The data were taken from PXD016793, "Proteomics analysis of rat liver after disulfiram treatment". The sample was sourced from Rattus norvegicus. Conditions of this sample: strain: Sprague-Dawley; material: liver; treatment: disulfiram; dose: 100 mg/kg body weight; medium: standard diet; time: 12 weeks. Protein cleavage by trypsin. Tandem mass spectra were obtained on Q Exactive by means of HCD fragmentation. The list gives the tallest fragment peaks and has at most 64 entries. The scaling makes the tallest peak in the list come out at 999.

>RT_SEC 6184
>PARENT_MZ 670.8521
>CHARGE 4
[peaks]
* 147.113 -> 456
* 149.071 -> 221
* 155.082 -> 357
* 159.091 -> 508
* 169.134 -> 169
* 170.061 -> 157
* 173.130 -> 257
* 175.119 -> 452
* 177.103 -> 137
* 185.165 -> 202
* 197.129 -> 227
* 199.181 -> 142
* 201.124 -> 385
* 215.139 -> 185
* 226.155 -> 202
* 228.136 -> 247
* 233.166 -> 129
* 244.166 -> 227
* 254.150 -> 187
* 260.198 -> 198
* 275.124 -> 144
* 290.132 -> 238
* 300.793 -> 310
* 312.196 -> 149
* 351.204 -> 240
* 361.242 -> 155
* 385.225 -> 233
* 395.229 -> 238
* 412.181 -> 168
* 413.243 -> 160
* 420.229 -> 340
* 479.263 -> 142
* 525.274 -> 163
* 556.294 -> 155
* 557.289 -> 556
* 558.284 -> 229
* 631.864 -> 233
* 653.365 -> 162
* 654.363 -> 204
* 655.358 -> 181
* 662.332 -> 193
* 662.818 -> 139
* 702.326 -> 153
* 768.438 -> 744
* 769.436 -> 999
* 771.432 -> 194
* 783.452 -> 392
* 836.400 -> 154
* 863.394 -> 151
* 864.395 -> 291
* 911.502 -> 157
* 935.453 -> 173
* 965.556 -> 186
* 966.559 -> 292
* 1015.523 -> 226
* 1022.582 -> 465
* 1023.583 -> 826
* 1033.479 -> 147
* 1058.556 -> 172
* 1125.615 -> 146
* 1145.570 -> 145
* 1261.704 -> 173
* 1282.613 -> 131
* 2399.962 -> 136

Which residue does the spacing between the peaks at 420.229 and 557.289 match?
The interval measures 137.060 and matches histidine (H), residue mass 137.059.

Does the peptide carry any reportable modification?
Yes, carbamidomethylation on C21.

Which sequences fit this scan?
- LSFHTDYPALHHPPGVQLLHC(+57.02)IK (prob. 99%)

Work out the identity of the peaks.
  557.289 y4
  147.113 y1
  783.452 y6
  201.124 b2
  420.229 y3
  864.395 b7
  173.130 a2
  351.204 int(PPGV)
  260.198 y2
  254.150 int(PGV)
  1261.704 y11
  911.502 y7
  836.400 a7
  1145.570 b10
  479.263 int(PPGVQ)
  1282.613 b11

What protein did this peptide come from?
Gamma-butyrobetaine dioxygenase (Bbox1, Q9QZU7), residues 199 to 221.

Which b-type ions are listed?
b2, b7, b10 and b11.

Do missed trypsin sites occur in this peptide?
There are none.

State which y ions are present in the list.
y1, y2, y3, y4, y6, y7 and y11.